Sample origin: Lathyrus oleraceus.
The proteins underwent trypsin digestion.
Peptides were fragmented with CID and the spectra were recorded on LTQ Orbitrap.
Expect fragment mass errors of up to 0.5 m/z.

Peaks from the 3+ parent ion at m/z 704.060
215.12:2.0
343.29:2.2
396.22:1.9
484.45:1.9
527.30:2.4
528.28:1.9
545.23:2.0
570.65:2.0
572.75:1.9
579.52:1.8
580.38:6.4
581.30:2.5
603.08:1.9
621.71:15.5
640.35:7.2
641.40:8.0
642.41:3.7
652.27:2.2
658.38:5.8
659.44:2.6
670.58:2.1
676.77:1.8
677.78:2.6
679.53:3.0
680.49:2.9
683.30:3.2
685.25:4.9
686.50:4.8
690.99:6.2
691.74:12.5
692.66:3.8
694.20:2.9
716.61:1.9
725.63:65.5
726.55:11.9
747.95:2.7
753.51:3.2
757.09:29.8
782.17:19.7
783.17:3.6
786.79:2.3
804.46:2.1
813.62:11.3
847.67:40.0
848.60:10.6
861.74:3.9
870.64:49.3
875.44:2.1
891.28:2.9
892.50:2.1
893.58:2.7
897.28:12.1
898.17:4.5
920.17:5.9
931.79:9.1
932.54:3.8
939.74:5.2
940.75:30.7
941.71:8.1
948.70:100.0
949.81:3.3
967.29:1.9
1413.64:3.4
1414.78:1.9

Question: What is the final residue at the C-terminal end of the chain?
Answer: Lysine, written K.

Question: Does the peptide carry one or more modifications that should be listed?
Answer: No, none to report.

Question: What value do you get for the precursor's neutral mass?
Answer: 2109.158 Da; that is (m/z − 1.00728) times 3.

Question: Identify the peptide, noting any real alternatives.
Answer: TLGVNLVPGDLYDHEKLVK
Confidence: 99%

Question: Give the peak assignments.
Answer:
mz,ion
948.70,y17 2+
870.64,y15 2+
757.09,y13 2+
621.71,b12 2+ or y10-H2O 2+
813.62,y14 2+
580.38,b6-H2O
920.17,y16 2+
1413.64,y12
753.51,y6
215.12,b2
1414.78,y12 iso1